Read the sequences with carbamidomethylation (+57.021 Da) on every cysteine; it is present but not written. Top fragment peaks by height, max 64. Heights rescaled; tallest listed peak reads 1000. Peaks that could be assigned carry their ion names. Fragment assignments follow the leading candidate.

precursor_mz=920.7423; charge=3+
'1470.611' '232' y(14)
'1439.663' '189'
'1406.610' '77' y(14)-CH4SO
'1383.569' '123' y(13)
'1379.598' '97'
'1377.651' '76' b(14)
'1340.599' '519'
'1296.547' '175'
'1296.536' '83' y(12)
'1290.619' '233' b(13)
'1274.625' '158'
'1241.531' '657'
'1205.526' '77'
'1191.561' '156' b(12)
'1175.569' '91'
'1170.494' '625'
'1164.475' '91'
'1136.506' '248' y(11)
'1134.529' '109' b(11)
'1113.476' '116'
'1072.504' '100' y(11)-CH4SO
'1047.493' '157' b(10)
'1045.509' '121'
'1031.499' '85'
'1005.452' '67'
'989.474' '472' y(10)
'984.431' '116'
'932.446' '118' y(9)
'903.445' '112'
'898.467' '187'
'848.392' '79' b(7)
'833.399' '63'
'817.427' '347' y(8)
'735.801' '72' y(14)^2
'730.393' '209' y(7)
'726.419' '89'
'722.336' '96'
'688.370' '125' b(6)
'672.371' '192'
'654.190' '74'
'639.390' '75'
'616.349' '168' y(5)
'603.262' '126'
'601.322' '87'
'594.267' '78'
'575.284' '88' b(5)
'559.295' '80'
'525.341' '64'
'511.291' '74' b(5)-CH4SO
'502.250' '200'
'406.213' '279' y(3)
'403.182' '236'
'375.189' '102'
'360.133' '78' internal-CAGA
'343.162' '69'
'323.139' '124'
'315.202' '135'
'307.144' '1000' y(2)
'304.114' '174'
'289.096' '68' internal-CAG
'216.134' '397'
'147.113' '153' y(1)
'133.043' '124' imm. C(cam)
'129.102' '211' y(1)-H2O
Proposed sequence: IKDAM[Oxidation]ICAGASGVSSCM[Oxidation]GDSGGPLVCK, 0.99
Molecular formula: C109H186N32O41S5
Monoisotopic mass: 2759.2057 Da
Precursor error: -0.2 ppm
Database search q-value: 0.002

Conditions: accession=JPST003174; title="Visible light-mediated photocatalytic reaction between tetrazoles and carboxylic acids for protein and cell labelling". The protease here was trypsin. Fragmentation was carried out by HCD.